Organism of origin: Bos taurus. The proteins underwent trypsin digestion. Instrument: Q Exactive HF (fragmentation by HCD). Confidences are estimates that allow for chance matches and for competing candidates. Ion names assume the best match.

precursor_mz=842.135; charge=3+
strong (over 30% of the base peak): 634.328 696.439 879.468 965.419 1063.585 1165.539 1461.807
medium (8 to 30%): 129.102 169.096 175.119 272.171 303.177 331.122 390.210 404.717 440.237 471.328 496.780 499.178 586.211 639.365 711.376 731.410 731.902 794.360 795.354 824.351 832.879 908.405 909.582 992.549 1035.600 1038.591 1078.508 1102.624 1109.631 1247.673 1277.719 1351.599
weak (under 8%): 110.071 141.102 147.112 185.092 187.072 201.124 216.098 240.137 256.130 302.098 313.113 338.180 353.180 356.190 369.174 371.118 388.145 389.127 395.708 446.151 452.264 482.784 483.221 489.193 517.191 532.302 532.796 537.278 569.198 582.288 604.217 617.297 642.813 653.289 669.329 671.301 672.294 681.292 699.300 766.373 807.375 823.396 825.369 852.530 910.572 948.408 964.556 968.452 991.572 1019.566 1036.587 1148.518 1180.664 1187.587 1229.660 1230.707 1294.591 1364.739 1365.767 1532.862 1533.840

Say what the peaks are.
147.112 → y(1) +K
471.328 → y(4) +PVK
696.439 → y(7) +PGA
852.530 → y(9) +GV
1038.591 → y(11) +EG
1109.631 → y(12) +A
1180.664 → y(13) +A
1277.719 → y(14) +P
639.365 → y(14) 2+
1364.739 → y(15) +S
1461.807 → y(16) +P
731.410 → y(16) 2+
452.264 → b(4)
711.376 → b(7) +TSA
356.190 → b(7) 2+
404.717 → b(8) 2+ +P
879.468 → b(9) +A
440.237 → b(9) 2+
992.549 → b(10) +I
496.780 → b(10) 2+
1063.585 → b(11) +A
532.302 → b(11) 2+
1247.673 → b(13) +PS
129.102 → y(1)-H2O
338.180 → b(3)-NH3
395.708 → b(8)-H2O 2+
1229.660 → b(13)-H2O
964.556 → a(10)
256.130 → internal-SAP
353.180 → internal-APSP
369.174 → internal-PAAE
483.221 → internal-PAAEGG

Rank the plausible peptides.
TPRPTSAPAIAPSPAAEGGVPGAPVKK
Confidence: secure
Probably mixed in: AGSDGESIGNC(cam)PFSQR (2+), giving y(1) 175.119, b(3) 216.098, y(2) 303.177, b(4) 331.122, b(5) 388.145, y(3) 390.210, b(6) 517.191, y(4) 537.278, b(7) 604.217, y(5) 634.328, y(6) 794.360, y(7) 908.405, y(8) 965.419, y(9) 1078.508, y(10) 1165.539, y(11) 1294.591, y(12) 1351.599